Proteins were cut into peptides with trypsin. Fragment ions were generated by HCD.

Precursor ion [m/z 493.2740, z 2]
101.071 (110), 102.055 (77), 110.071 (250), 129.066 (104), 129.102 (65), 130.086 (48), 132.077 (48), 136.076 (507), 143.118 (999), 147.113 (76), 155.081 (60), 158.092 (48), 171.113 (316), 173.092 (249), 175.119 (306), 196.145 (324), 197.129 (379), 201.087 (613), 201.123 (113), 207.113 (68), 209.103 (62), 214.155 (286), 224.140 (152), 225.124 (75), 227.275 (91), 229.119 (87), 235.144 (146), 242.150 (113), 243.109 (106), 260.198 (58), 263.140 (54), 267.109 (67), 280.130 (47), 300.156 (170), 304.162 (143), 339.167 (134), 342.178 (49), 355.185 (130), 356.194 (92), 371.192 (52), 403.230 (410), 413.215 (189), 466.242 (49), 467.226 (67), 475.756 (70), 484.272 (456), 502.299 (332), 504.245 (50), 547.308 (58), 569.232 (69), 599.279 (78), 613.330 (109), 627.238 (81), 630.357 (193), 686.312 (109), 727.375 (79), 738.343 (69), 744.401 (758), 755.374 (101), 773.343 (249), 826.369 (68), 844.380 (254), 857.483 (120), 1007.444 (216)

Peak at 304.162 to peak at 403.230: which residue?
The gap amounts to 99.068; the matching residue is valine (V) at residue mass 99.068.

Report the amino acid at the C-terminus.
Arginine (R)

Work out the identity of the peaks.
{"a1": 101.071, "immonium E": 102.055, "y1-NH3": 158.092, "y1": 175.119, "a2": 214.155, "b2-H2O": 224.140, "b2-NH3": 225.124, "b2": 242.150, "y2": 304.162, "b3-NH3": 339.167, "internal NQV": 342.178, "b3": 356.194, "y3": 403.230, "b4-H2O": 466.242, "b4-NH3": 467.226, "parent-H2O^2": 484.272, "y4": 502.299, "y5-NH3": 613.330, "y5": 630.357, "y6-NH3": 727.375, "y6": 744.401, "y7": 857.483}

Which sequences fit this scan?
1. QLNQVVER, probability 0.99

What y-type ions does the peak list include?
y1, y2, y3, y4, y5, y6 and y7.

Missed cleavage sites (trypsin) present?
No missed sites.

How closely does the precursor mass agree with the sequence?
Calculated m/z 493.2749 implies an error of -1.8 ppm.